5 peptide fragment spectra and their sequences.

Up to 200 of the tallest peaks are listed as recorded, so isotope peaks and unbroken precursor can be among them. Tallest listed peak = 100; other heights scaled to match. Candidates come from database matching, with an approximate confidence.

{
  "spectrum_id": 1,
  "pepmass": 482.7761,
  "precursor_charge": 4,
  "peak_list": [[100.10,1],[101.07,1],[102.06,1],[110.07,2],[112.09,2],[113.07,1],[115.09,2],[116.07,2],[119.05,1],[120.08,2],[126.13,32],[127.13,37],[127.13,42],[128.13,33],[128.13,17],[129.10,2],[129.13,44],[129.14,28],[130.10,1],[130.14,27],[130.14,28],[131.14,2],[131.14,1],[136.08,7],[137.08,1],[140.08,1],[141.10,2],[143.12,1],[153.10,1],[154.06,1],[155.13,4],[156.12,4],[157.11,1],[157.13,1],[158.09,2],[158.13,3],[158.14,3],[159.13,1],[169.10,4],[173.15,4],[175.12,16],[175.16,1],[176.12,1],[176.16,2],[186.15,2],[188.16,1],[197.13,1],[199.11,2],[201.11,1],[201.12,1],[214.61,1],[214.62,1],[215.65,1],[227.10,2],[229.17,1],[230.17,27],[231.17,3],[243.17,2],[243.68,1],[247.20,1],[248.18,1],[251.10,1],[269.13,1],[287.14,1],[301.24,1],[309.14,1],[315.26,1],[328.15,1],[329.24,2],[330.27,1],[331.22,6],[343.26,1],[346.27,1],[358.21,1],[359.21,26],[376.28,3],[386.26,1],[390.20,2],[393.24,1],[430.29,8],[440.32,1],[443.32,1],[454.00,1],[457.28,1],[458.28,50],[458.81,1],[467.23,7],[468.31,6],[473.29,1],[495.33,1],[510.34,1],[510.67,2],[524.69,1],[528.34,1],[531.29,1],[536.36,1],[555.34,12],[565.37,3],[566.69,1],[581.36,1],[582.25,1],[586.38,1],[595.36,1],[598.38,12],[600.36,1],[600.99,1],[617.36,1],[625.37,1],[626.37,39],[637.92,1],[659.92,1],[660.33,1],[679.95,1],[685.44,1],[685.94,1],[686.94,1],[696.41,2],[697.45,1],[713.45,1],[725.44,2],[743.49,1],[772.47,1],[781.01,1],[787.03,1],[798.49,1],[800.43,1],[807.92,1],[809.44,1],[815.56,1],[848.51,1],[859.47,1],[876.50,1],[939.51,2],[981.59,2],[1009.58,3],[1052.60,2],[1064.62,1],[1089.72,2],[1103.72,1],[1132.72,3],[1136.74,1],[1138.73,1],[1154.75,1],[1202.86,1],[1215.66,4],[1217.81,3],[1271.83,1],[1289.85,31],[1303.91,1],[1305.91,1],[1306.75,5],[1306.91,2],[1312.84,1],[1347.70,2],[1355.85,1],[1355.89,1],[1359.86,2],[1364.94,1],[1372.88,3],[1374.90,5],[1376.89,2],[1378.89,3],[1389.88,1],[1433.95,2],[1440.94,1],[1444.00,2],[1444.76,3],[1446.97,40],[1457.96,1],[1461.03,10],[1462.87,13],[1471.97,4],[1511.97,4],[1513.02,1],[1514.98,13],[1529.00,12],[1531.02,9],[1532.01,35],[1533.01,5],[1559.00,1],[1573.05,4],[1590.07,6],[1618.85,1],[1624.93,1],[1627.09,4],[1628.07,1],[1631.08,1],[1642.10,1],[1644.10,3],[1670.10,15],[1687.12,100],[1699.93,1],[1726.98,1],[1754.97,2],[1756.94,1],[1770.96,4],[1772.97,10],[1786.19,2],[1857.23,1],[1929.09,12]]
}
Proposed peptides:
* [+229.1629]-VRPMYLK[+229.1629]DYER (high)
PTMs: a TMT 6/10/11-plex tag on the N-terminus and a TMT 6/10/11-plex tag on K7
Elemental formula: C82[13C]8H144N20[15N]2O22S
Monoisotopic mass: 1927.0755 Da
Bond coverage: 9 of 10
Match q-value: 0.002
Protein match: Protein KRI1 homolog (KRI1, Q8N9T8)
Taxon: Homo sapiens
Interpreted peaks: y1 +R 175.12 | y3 +YE 467.23 | y4 +D 582.25 | y5 +K[+229.1629] 939.51 | y6 +L 1052.60 | y7 +Y 1215.66 | y10++ +RPM 800.43 | b1 +[+229.1629]-V 329.24 | b2++ +R 243.17 | b5 +PMY 876.50 | b9 1624.93 | y1-H2O 157.11 | y1-NH3 158.09 | y2-NH3 287.14 | b2-NH3 468.31 | b3-NH3 565.37 | b4-NH3 696.41 | b5-NH3 859.47 | a1 301.24 | a5 848.51 | imm(E) 102.06 | imm(R-NH3) 112.09 | imm(Y) 136.08 | whole tag 230.17 | reporter 126.13 | reporter 127.13 | reporter 127.13 | reporter 128.13 | reporter 128.13 | reporter 129.13 | reporter 129.14 | reporter 130.14 | reporter 130.14 | reporter 131.14 | reporter 131.14 | imm(Y) M+1 137.08 | y1 M+1 176.12 | whole tag M+1 231.17 | b2++ M+1 243.68

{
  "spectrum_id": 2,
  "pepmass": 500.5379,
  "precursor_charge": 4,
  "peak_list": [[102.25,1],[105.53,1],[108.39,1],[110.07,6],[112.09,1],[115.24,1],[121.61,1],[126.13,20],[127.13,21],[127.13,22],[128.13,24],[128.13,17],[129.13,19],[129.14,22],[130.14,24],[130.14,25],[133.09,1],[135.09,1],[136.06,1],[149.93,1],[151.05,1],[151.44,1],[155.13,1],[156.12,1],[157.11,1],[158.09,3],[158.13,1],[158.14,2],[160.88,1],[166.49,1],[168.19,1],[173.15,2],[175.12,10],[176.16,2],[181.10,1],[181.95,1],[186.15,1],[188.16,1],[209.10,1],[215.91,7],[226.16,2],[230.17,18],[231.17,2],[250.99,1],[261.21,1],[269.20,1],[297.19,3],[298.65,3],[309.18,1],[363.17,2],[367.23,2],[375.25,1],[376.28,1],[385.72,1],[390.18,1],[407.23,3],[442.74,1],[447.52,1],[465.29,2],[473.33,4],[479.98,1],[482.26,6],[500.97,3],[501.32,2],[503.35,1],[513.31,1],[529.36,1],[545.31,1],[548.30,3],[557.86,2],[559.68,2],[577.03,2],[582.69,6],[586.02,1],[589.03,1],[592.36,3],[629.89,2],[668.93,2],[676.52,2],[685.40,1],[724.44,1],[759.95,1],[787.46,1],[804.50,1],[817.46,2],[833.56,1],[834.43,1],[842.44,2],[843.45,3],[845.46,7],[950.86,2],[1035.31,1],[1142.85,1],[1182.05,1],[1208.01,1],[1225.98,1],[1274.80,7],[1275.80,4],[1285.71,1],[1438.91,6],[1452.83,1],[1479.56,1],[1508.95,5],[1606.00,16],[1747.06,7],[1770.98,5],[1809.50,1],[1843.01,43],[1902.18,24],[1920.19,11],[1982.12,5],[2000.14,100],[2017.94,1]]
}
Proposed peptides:
* [+229.1629]-HDNEGSGSK[+229.1629]RPK[+229.1629] (high)
PTMs: a TMT 6/10/11-plex tag on the N-terminus, a TMT 6/10/11-plex tag on K9 and a TMT 6/10/11-plex tag on K12
Elemental formula: C76[13C]12H146N23[15N]3O26
Monoisotopic mass: 1998.1215 Da
Bond coverage: 6 of 11
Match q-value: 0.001
Protein match: X-ray repair cross-complementing protein 6 (XRCC6, P12956)
Taxon: Homo sapiens
Interpreted peaks: y1 +K[+229.1629] 376.28 | y2 +P 473.33 | y8 1274.80 | b1 +[+229.1629]-H 367.23 | b2 +D 482.26 | b3++ +N 298.65 | b4++ +E 363.17 | imm(H) 110.07 | imm(R-NH3) 112.09 | whole tag 230.17 | reporter 126.13 | reporter 127.13 | reporter 127.13 | reporter 128.13 | reporter 128.13 | reporter 129.13 | reporter 129.14 | reporter 130.14 | reporter 130.14 | whole tag M+1 231.17 | y8 M+1 1275.80

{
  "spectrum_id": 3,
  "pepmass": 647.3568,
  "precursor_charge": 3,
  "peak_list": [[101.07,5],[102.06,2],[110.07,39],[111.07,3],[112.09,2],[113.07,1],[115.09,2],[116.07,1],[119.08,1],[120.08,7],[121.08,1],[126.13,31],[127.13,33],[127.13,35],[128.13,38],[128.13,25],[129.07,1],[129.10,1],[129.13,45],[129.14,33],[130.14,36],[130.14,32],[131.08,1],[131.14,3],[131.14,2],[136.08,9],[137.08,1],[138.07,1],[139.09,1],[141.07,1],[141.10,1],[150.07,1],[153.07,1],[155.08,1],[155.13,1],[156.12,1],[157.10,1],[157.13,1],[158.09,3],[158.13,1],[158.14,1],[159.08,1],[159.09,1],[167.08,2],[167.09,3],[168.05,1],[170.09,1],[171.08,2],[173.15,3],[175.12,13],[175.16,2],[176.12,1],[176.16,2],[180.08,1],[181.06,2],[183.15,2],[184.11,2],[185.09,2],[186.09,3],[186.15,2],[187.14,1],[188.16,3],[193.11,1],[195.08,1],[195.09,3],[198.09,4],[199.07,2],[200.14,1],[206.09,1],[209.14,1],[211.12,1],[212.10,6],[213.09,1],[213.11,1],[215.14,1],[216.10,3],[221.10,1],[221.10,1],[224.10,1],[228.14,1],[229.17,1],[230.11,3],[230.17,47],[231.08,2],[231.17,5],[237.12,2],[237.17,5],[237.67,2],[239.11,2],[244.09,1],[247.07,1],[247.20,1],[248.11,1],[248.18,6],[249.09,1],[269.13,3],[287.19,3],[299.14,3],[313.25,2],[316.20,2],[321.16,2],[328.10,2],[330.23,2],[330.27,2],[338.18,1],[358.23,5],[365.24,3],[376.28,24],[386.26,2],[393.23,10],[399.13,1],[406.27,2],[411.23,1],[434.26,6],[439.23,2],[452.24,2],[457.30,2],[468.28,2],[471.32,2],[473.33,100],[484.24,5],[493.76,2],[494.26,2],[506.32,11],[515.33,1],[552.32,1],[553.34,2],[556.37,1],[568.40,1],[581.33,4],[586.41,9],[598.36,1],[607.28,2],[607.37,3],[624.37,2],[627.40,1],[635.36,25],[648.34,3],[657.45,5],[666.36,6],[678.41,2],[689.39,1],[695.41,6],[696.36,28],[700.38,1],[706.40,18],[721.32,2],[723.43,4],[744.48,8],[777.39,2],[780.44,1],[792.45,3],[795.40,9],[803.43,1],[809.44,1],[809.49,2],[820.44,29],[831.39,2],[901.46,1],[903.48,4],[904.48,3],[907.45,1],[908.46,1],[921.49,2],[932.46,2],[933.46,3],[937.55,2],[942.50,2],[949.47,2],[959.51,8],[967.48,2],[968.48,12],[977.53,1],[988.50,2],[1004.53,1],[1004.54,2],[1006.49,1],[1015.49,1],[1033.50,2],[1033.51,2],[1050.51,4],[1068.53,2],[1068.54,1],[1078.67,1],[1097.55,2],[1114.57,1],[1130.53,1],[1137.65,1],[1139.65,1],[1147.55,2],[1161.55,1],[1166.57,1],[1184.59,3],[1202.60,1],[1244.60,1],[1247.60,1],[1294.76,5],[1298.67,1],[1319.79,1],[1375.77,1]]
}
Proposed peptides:
* [+229.1629]-YLEANM[+15.9949]TQSALPK[+229.1629] (very high)
PTMs: a TMT 6/10/11-plex tag on the N-terminus, oxidation on M6 and a TMT 6/10/11-plex tag on K13
Elemental formula: C80[13C]8H144N18[15N]2O26S
Monoisotopic mass: 1939.0490 Da
Bond coverage: 12 of 12
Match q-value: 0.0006
Protein match: Obg-like ATPase 1 (OLA1, Q9NTK5)
Taxon: Homo sapiens
Interpreted peaks: y1 +K[+229.1629] 376.28 | y2 +P 473.33 | y2++ 237.17 | y3 +L 586.41 | y4 +A 657.45 | y5 +S 744.48 | b1 +[+229.1629]-Y 393.23 | b2 +L 506.32 | b3 +E 635.36 | b4 +A 706.40 | b5 +N 820.44 | b6 +M[+15.9949] 967.48 | b7 +T 1068.53 | y3-H2O 568.40 | b6-CH4SO 903.48 | b6-H2O 949.47 | b7-CH4SO 1004.53 | b7-H2O 1050.51 | a1 365.24 | a3 607.37 | a4 678.41 | a5 792.45 | int. SA-CO 131.08 | int. SA-H2O 141.07 | int. AN-CO 158.09 | int. SA 159.08 | int. AN 186.09 | int. QS-H2O 198.09 | int. TQ-H2O 212.10 | int. QS 216.10 | int. M[+15.9949]T-CO 221.10 | int. TQ 230.11 | int. M[+15.9949]T-H2O 231.08 | int. M[+15.9949]T 249.09 | imm(Q) 101.07 | imm(E) 102.06 | imm(Y) 136.08 | whole tag 230.17 | reporter 126.13 | reporter 127.13 | reporter 127.13 | reporter 128.13 | reporter 128.13 | reporter 129.13 | reporter 129.14 | reporter 130.14 | reporter 130.14 | reporter 131.14 | reporter 131.14 | imm(Y) M+1 137.08 | int. TQ-H2O M+1 213.11 | whole tag M+1 231.17 | y2++ M+1 237.67 | b6-CH4SO M+1 904.48

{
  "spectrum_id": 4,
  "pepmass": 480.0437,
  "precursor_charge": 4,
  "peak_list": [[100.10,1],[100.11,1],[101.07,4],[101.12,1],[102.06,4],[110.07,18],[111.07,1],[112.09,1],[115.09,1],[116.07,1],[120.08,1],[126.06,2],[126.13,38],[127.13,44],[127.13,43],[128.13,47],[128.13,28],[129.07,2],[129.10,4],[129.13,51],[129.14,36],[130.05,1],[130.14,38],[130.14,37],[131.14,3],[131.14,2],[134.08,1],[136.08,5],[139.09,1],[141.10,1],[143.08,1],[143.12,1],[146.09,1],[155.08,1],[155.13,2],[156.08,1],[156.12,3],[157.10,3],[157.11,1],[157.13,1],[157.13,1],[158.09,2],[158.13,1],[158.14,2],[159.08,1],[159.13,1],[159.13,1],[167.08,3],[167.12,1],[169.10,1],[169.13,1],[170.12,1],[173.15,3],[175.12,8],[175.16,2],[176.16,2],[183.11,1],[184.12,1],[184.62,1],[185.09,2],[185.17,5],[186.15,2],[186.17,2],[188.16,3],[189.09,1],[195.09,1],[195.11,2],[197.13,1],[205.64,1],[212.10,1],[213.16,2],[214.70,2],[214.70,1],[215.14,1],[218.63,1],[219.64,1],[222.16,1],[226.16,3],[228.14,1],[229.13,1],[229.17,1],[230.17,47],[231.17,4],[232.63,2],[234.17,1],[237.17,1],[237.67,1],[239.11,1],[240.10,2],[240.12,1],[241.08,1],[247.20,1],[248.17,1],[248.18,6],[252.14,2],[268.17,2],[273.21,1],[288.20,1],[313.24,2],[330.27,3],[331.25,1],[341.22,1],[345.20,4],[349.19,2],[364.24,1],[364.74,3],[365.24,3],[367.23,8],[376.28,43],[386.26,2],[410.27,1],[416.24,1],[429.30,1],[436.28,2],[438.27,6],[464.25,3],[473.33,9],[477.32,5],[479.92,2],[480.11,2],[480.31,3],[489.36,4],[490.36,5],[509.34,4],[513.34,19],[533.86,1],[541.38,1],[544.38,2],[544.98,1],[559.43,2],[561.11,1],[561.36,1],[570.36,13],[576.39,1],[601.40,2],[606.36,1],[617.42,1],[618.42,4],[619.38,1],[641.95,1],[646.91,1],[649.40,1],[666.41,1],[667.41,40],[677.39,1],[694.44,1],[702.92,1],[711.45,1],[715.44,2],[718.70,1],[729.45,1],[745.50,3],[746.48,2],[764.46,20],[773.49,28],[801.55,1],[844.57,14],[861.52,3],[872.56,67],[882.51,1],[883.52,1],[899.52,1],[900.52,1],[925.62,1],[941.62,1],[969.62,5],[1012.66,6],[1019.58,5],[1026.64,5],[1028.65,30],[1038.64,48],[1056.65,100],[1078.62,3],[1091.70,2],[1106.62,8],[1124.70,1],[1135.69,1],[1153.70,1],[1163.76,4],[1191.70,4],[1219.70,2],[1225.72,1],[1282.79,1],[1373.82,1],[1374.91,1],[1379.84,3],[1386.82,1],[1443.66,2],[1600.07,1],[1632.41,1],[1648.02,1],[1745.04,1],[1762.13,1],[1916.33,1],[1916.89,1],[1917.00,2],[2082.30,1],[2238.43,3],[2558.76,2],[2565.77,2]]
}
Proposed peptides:
* [+229.1629]-DAK[+229.1629]VPSPPPGHK[+229.1629] (very high)
PTMs: a TMT 6/10/11-plex tag on the N-terminus, a TMT 6/10/11-plex tag on K3 and a TMT 6/10/11-plex tag on K12
Elemental formula: C79[13C]12H148N19[15N]3O22
Monoisotopic mass: 1916.1452 Da
Bond coverage: 11 of 11
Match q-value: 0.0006
Protein match: DNA topoisomerase 1 (TOP1, P11387)
Taxon: Homo sapiens
Interpreted peaks: y1 +K[+229.1629] 376.28 | y2 +H 513.34 | y3 +G 570.36 | y4 +P 667.41 | y5 +P 764.46 | y6 +P 861.52 | b1 +[+229.1629]-D 345.20 | b2 +A 416.24 | b3 +K[+229.1629] 773.49 | b4 +V 872.56 | b5 +P 969.62 | b6 +S 1056.65 | b7 +P 1153.70 | b10++ +PPG 702.92 | y4-H2O 649.40 | b6-H2O 1038.64 | b7-H2O 1135.69 | b10-H2O 1386.82 | a3 745.50 | a4 844.57 | a5 941.62 | a6 1028.65 | int. PG 155.08 | int. PS-CO 157.10 | int. PS-H2O 167.08 | int. PP-CO 167.12 | int. VP-CO 169.13 | int. PS 185.09 | int. GH 195.09 | int. PP 195.11 | int. VP 197.13 | int. PPG 252.14 | int. PPPG 349.19 | int. AK[+229.1629] 429.30 | imm(H) 110.07 | whole tag 230.17 | reporter 126.13 | reporter 127.13 | reporter 127.13 | reporter 128.13 | reporter 128.13 | reporter 129.13 | reporter 129.14 | reporter 130.14 | reporter 130.14 | reporter 131.14 | reporter 131.14 | imm(H) M+1 111.07 | whole tag M+1 231.17

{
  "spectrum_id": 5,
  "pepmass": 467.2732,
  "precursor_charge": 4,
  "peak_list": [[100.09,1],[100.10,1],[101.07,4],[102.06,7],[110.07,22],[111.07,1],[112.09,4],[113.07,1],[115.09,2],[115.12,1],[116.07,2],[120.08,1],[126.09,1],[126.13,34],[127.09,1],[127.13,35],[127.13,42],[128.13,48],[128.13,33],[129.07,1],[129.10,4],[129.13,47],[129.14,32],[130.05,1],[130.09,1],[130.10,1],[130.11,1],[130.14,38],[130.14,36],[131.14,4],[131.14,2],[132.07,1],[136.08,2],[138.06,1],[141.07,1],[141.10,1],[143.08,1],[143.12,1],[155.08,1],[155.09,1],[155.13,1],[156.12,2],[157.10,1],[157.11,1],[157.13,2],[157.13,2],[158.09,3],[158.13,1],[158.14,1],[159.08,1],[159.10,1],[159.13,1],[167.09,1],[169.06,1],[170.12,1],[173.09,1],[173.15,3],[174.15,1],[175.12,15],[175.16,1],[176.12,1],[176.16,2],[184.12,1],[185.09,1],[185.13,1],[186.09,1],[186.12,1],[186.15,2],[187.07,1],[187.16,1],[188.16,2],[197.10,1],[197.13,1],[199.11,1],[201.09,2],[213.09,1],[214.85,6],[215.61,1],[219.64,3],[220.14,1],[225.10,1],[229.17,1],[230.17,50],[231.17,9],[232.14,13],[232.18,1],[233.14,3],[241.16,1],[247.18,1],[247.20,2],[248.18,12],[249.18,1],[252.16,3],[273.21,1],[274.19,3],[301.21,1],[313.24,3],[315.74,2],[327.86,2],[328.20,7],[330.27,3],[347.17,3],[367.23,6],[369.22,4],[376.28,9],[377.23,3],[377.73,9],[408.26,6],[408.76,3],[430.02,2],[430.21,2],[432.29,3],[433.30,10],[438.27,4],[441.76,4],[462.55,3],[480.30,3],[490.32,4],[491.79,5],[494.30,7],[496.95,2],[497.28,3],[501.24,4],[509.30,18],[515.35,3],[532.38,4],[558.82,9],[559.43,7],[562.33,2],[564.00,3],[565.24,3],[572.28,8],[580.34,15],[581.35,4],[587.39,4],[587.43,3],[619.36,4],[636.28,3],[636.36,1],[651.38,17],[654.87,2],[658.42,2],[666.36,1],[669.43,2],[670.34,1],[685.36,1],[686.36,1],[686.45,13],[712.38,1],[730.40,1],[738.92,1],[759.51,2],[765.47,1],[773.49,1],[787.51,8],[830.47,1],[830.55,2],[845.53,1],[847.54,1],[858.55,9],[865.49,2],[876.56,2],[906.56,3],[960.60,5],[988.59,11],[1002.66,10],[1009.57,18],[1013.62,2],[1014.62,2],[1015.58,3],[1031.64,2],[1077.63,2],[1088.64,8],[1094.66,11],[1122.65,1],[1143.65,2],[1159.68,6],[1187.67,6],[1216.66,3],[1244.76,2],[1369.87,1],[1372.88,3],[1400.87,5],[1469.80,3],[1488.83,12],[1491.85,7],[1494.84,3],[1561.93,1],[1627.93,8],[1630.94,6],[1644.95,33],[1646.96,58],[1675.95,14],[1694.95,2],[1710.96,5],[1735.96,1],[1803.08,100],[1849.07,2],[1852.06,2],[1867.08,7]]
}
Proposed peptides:
* [+229.1629]-K[+229.1629]AEAEEAM[+15.9949]K[+229.1629]R (high)
PTMs: a TMT 6/10/11-plex tag on the N-terminus, a TMT 6/10/11-plex tag on K1, oxidation on M8 and a TMT 6/10/11-plex tag on K9
Elemental formula: C71[13C]12H143N18[15N]3O24S
Monoisotopic mass: 1865.0649 Da
Bond coverage: 8 of 9
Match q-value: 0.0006
Protein match: Laminin subunit gamma-2 (LAMC2, Q13753)
Taxon: Homo sapiens
Interpreted peaks: y1 +R 175.12 | y2 +K[+229.1629] 532.38 | b1 +[+229.1629]-K[+229.1629] 587.43 | b3 +AE 787.51 | b4 +A 858.55 | b5++ +E 494.30 | b6++ +E 558.82 | b7 +A 1187.67 | y1-H2O 157.11 | y1-NH3 158.09 | y2-NH3 515.35 | y4-CH4SO 686.45 | y7-CH4SO 1015.58 | a1 559.43 | a3 759.51 | a4 830.55 | a7 1159.68 | imm(E) 102.06 | imm(R-NH3) 112.09 | whole tag 230.17 | reporter 126.13 | reporter 127.13 | reporter 127.13 | reporter 128.13 | reporter 128.13 | reporter 129.13 | reporter 129.14 | reporter 130.14 | reporter 130.14 | reporter 131.14 | reporter 131.14 | y1 M+1 176.12 | whole tag M+1 231.17 | whole tag M+2 232.18

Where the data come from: Species of origin: Homo sapiens. enzyme=trypsin. MS used: Q Exactive HF-X. The software merged each recognised isotope cluster into one peak at charge 1.